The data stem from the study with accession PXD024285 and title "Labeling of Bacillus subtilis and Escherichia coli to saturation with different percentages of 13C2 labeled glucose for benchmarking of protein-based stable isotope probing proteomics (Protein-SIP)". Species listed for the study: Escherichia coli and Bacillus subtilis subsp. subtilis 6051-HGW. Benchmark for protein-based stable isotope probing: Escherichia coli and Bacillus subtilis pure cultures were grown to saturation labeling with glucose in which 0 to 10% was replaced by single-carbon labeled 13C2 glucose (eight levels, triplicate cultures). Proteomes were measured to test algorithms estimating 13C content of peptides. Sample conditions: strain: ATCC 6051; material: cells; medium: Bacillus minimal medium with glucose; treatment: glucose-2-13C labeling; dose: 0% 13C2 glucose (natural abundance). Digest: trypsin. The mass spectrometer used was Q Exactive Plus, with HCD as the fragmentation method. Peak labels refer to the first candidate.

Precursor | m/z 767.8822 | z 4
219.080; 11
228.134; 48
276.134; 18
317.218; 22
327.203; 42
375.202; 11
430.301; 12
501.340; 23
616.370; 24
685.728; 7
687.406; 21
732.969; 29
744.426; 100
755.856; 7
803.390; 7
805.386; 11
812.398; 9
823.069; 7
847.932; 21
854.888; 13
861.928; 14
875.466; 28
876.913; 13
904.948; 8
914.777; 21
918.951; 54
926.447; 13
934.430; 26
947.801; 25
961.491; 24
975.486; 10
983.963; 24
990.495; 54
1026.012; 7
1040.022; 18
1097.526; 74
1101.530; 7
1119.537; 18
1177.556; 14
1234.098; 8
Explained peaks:
- 317.218: y3 +GIK
- 430.301: y4 +L
- 501.340: y5 +A
- 616.370: y6 +D
- 687.406: y7 +A
- 744.426: y8 +G
- 875.466: y9 +M
- 990.495: y10 +D
- 1177.556: y23 2+
- 1234.098: y24 2+ +I
- 228.134: b2 +NL
- 327.203: b3 +V
- 276.134: int(FQ)
- 375.202: int(VFQ)
Sequences that fit:
#1 NLVFQIGANATQQISVNIEDMGADALGIK plus a calcium ion in place of two protons (+37.947 Da), site not determined 40%
Measured neutral mass: 3067.500 Da